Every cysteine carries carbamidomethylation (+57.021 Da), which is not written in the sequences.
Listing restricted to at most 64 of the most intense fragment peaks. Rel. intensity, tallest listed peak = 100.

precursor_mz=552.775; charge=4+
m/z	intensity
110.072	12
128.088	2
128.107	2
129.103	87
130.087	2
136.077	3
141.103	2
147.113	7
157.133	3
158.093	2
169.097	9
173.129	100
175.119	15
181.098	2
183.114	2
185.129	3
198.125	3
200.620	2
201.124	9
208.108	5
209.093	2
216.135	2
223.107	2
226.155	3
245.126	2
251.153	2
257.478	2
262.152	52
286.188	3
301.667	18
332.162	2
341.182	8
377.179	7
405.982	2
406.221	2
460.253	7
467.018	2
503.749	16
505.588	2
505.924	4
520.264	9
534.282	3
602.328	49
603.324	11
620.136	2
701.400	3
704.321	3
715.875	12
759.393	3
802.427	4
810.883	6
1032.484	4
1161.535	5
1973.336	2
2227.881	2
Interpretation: SLDGSKPAYKEDDTVPKDSR
Estimated probability: 0.99
Theoretical neutral mass: 2207.0706 Da
Share of listed intensity explained: 60%
Protein match: Glucose-6-phosphate 1-dehydrogenase (NCU09111, Q7RV86)
Residues: 297-316
Protein's organism: Neurospora crassa
Residues whose order the peaks leave open: S1-L2, D3-K6, P7-K10
Fragment matches: y1 at 175.119, y2 at 262.152, y3 at 377.179, y4+++ at 169.097, y5 at 602.328, y5++ at 301.667, y6 at 701.400, y7 at 802.427, y9 at 1032.484, y10 at 1161.535, y14++ at 810.883, b2 at 201.124, y1-NH3 at 158.093, y2-NH3 at 245.126, b2-H2O at 183.114, a2 at 173.129, int. SK-H2O at 198.125, int. SK at 216.135, int. KP at 226.155, int. PAY at 332.162, int. PKD at 341.182, int. KPAY at 460.253, Y immonium at 136.077

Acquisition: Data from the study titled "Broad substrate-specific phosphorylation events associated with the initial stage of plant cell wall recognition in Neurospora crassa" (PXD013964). Source organism: Neurospora crassa. The sample: strain: FGSC 2489; genotype: wild type; medium: Vogel's salts, pre-grown on 2% sucrose; treatment: D-xylose; dose: 2 mM; time: 2 minute. The digest was prepared with trypsin. Acquired on Q Exactive.